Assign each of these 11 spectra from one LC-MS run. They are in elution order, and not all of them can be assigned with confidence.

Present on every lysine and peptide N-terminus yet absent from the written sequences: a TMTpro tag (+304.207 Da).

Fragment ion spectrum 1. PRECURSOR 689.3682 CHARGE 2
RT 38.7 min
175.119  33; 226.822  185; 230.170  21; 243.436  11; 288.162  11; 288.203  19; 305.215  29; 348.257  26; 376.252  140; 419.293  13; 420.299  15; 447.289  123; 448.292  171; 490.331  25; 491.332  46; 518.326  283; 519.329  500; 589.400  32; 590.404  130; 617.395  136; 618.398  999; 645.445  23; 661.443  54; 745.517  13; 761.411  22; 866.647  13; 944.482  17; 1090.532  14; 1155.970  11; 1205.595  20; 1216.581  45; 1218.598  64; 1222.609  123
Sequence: EQQAAEELR
Confidence: 90%
Precursor mass error: -0.1 ppm; Bonds covered: 4 of 8; Order taken from the database: Q2-A4, A5-E7
Ions assigned:
175.12 → y1 +R
288.20 → y2 +L
944.48 → y8
761.41 → b4
1090.53 → b7 +AEE
305.22 → whole tag

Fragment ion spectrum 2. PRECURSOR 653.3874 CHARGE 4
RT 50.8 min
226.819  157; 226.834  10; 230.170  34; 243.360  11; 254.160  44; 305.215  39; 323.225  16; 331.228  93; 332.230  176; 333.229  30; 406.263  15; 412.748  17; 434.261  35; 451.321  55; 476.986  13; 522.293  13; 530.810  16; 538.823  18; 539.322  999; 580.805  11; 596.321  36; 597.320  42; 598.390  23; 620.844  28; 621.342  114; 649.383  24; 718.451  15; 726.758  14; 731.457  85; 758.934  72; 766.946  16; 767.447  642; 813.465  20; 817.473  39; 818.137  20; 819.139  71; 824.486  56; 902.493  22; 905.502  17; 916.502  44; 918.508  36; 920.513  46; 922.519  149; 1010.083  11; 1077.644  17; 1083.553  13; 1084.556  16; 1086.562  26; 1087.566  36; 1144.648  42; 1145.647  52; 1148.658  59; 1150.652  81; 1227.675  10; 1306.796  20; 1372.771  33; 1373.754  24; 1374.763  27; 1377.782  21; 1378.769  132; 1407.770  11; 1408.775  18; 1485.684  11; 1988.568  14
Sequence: ELEKPGRDPRPEFK
Confidence: 70%
Ions assigned:
451.32 → y1 +K
598.39 → y2 +F
824.49 → y4 +PE
412.75 → y4²⁺
1077.64 → y6 +PR
539.32 → y6²⁺
434.26 → b1 +E
767.45 → b8²⁺
530.81 → y6-NH3²⁺
758.93 → b8-NH3²⁺
406.26 → a1
254.16 → int. PR
305.22 → whole tag

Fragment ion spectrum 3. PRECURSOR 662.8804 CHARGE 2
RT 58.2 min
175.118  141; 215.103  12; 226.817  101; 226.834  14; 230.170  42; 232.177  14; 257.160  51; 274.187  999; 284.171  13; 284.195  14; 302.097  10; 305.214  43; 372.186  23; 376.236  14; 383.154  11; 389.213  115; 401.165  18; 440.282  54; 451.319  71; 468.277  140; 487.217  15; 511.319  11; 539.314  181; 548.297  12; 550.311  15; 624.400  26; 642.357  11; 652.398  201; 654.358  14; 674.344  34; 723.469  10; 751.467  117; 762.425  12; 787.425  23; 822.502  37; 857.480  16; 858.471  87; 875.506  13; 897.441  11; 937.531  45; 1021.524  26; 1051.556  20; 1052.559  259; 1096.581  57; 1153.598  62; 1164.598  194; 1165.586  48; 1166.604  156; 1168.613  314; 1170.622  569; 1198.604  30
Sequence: YAIVANDVR
Confidence: 99%
Precursor mass error: -0.7 ppm; Bonds covered: 8 of 8; Order taken from the database: none
Ions assigned:
175.12 → y1 +R
274.19 → y2 +V
389.21 → y3 +D
857.48 → y8
468.28 → b1 +Y
539.31 → b2 +A
652.40 → b3 +I
751.47 → b4 +V
822.50 → b5 +A
257.16 → y2-NH3
372.19 → y3-NH3
440.28 → a1
511.32 → a2
624.40 → a3
723.47 → a4
215.10 → int. DV
284.20 → int. AIV
305.21 → whole tag

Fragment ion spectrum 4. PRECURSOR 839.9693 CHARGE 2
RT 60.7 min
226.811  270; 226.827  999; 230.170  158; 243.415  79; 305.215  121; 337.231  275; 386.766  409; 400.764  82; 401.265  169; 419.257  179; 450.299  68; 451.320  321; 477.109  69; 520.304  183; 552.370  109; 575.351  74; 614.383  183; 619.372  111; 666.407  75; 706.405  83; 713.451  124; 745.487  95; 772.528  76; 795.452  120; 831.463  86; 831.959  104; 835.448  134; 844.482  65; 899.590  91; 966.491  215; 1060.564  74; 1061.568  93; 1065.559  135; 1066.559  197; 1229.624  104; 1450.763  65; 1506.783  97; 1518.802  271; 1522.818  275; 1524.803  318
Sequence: NRFDEVYK
Confidence: 55%
Ions assigned:
451.32 → y1 +K
614.38 → y2 +Y
713.45 → y3 +V
419.26 → b1 +N
575.35 → b2 +R
966.49 → b5 +FDE
1065.56 → b6 +V
831.46 → precursor-NH3²⁺
305.22 → whole tag
831.96 → precursor-NH3²⁺ M+1

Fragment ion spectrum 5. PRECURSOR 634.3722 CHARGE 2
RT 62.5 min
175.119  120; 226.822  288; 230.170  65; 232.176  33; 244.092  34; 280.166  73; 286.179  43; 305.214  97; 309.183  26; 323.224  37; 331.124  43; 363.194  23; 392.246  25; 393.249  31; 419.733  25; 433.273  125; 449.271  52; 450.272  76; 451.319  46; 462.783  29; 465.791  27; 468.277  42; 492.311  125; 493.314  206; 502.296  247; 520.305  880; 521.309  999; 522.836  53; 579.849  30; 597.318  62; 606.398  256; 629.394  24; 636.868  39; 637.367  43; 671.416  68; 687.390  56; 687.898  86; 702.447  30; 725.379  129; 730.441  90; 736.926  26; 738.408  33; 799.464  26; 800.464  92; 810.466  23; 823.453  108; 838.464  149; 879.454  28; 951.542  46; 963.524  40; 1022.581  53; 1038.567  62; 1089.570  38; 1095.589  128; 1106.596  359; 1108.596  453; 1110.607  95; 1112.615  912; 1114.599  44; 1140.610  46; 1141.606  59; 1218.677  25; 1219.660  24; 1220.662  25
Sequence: YEQLLAAR
Confidence: 90%
Precursor mass error: +3.3 ppm; Bonds covered: 7 of 7; Order taken from the database: none
Ions assigned:
175.12 → y1 +R
671.42 → y6
800.46 → y7 +E
468.28 → b1 +Y
597.32 → b2 +E
725.38 → b3 +Q
838.46 → b4 +L
951.54 → b5 +L
1022.58 → b6 +A
810.47 → a4
305.21 → whole tag

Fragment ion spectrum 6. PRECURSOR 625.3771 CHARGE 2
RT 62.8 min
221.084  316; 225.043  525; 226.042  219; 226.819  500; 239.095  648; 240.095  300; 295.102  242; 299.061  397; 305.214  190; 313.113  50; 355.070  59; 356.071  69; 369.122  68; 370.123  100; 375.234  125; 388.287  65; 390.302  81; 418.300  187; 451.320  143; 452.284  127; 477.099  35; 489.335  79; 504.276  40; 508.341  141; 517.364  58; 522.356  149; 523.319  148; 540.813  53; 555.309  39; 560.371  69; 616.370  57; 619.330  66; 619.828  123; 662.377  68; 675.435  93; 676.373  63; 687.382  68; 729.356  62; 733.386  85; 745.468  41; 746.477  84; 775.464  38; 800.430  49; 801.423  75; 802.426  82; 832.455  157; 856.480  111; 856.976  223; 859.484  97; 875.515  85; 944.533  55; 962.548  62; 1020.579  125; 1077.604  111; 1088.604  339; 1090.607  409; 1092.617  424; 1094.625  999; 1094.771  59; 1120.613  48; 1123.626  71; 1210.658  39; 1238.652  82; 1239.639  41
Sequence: IVSAAESLR
Confidence: 90%
Precursor mass error: +2.7 ppm; Bonds covered: 6 of 8; Order taken from the database: S3-A4, L8-R9
Ions assigned:
375.23 → y3 +SLR
504.28 → y4 +E
733.39 → y7 +SAA
832.46 → y8 +V
418.30 → b1 +I
517.36 → b2 +V
675.44 → b4 +SA
746.48 → b5 +A
875.52 → b6 +E
962.55 → b7 +S
944.53 → b7-H2O
390.30 → a1
616.37 → precursor-H2O²⁺
305.21 → whole tag

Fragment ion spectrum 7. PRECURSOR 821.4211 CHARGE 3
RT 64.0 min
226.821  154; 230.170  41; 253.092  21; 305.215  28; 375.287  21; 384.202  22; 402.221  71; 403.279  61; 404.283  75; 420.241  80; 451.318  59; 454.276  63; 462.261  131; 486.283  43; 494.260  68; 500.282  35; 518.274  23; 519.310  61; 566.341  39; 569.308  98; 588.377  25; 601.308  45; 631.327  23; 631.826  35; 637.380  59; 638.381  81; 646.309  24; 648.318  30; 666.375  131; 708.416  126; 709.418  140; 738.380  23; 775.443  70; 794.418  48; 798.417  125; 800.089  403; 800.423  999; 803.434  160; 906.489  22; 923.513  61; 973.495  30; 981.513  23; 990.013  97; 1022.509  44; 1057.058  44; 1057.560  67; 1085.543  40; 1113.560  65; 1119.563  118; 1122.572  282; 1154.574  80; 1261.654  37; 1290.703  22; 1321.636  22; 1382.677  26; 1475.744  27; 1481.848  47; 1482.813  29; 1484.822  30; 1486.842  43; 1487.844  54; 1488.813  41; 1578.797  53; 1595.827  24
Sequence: DVFHPVFDVDQQGRPVM[Oxidation]R
Confidence: 90%
Precursor mass error: -3.3 ppm; Bonds covered: 8 of 17; Order taken from the database: P5-V6, F7-D8, V9-D10, Q11-R14, P15-R18
Ions assigned:
518.27 → y4
494.26 → y8²⁺
601.31 → y10²⁺ +VD
420.24 → b1 +D
519.31 → b2 +V
666.38 → b3 +F
803.43 → b4 +H
402.22 → b4²⁺
500.28 → b6²⁺ +PV
1261.65 → b8 +FD
631.33 → b8²⁺
1475.74 → b10 +VD
738.38 → b10²⁺
454.28 → y4-CH4SO
923.51 → y8-CH4SO
462.26 → y8-CH4SO²⁺
569.31 → y10-CH4SO²⁺
1595.83 → y14-CH4SO
638.38 → a3
775.44 → a4
800.09 → precursor-CH4SO³⁺
305.22 → whole tag
631.83 → b8²⁺ M+1
800.42 → precursor-CH4SO³⁺ M+1

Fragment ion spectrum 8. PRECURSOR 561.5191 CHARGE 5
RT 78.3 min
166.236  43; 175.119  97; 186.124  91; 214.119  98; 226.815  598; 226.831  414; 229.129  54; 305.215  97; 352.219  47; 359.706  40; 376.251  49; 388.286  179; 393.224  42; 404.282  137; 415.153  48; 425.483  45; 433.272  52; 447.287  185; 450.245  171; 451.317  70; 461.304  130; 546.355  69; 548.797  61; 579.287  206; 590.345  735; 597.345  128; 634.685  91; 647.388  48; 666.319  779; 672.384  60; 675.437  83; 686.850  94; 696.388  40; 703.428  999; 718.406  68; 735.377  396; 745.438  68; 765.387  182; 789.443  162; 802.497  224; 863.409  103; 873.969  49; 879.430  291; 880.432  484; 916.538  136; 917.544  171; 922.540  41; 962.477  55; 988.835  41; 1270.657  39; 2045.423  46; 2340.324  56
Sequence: AAVGDALKPFEERVDHALTR
Confidence: 99%
Precursor mass error: -1.7 ppm; Bonds covered: 11 of 19; Order taken from the database: G4-D5, F10-E11, E12-D15, H16-T19
Ions assigned:
175.12 → y1 +R
597.35 → y5
548.80 → y9²⁺
686.85 → y11²⁺ +FE
735.38 → y12²⁺ +P
634.69 → y13³⁺ +K
672.38 → y14³⁺ +L
376.25 → b1 +A
447.29 → b2 +A
546.36 → b3 +V
718.41 → b5 +GD
789.44 → b6 +A
186.12 → y3-H2O²⁺
305.22 → whole tag
Likely interfering peptide: VGELVNVSEGFAR/3 at m/z 560.98, with y3 393.22, y4 450.25, b2 461.30, y5 579.29, b3 590.35, y6 666.32, b4 703.43, y7 765.39, b5 802.50, y8 879.43, b6 916.54

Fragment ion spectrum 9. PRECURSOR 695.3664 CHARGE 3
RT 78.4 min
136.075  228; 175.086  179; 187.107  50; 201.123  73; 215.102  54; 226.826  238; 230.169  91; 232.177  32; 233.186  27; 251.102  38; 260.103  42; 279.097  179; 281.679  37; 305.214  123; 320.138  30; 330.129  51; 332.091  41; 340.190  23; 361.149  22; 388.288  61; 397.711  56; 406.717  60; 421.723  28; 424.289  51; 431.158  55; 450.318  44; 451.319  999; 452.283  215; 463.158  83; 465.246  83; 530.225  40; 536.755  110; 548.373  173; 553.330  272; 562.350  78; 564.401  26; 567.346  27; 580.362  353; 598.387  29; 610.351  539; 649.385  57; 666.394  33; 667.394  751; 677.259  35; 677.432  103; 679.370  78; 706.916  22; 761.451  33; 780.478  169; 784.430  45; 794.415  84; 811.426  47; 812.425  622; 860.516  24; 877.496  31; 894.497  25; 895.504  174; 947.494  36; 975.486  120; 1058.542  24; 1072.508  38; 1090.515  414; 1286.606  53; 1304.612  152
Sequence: GM[Oxidation]IGYFAEDISEK
Confidence: 65%
Not ruled out: GM[Oxidation]IGYFAEIDSEK (confidence 5%)
These differ by one swap of neighbours.
Ions assigned for the first candidate:
451.32 → y1 +K
580.36 → y2 +E
667.39 → y3 +S
780.48 → y4 +I
895.50 → y5 +D
679.37 → b4
1304.61 → b9
562.35 → y2-H2O
281.68 → y2-H2O²⁺
649.39 → y3-H2O
877.50 → y5-H2O
1286.61 → b9-H2O
136.08 → imm Y
305.21 → whole tag

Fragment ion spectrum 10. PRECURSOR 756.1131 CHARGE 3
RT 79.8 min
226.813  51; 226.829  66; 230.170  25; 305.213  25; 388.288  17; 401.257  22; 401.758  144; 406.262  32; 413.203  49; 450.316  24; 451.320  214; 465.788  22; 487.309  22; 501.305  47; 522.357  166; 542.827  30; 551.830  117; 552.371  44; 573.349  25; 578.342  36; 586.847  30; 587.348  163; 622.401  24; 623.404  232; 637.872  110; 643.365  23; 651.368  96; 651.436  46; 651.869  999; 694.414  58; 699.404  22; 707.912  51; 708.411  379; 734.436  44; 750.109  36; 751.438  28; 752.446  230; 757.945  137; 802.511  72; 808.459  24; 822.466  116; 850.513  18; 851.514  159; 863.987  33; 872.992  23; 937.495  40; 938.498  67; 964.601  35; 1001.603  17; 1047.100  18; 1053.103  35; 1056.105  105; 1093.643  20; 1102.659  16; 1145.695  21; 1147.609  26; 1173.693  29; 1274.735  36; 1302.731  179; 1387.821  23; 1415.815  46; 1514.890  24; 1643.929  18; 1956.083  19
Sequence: VLERSNAVDLIVSDK
Confidence: 85%
Precursor mass error: -0.6 ppm; Bonds covered: 4 of 14; Order taken from the database: V1-R4, S5-V8, D9-I11, V12-D14
Ions assigned:
451.32 → y1 +K
752.45 → y4 +VSD
1093.64 → y7 +DLI
802.51 → b4
401.76 → b4²⁺
1173.69 → b8
587.35 → b8²⁺
1514.89 → b11 +DLI
757.95 → b11²⁺
734.44 → y4-H2O
578.34 → b8-H2O²⁺
1145.70 → a8
750.11 → precursor-H2O³⁺
305.21 → whole tag

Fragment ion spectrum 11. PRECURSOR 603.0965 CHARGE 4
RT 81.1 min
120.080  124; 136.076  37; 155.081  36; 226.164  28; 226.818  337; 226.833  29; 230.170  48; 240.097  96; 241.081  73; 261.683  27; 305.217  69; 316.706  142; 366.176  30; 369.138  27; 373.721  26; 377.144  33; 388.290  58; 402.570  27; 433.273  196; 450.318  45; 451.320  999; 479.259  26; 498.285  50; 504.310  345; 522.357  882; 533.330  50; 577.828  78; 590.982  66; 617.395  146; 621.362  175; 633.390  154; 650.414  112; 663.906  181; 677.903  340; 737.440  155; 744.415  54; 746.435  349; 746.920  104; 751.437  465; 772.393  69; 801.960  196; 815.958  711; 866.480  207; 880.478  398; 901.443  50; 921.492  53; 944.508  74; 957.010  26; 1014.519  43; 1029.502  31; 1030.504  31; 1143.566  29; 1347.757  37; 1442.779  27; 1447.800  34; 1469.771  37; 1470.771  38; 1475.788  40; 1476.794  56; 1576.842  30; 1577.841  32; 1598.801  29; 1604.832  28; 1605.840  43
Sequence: QALELPRELFEEQAK
Confidence: 99%
Precursor mass error: +0.3 ppm; Bonds covered: 11 of 14; Order taken from the database: L5-E8
Ions assigned:
451.32 → y1 +K
226.16 → y1²⁺
522.36 → y2 +A
261.68 → y2²⁺
650.41 → y3 +Q
433.27 → b1 +Q
504.31 → b2 +A
617.40 → b3 +L
746.44 → b4 +E
621.36 → b8²⁺
677.90 → b9²⁺ +L
751.44 → b10²⁺ +F
815.96 → b11²⁺ +E
880.48 → b12²⁺ +E
944.51 → b13²⁺ +Q
633.39 → y3-NH3
772.39 → int. PRELFE
120.08 → imm F
305.22 → whole tag

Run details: The proteins underwent trypsin digestion. Measured on Orbitrap Fusion Lumos.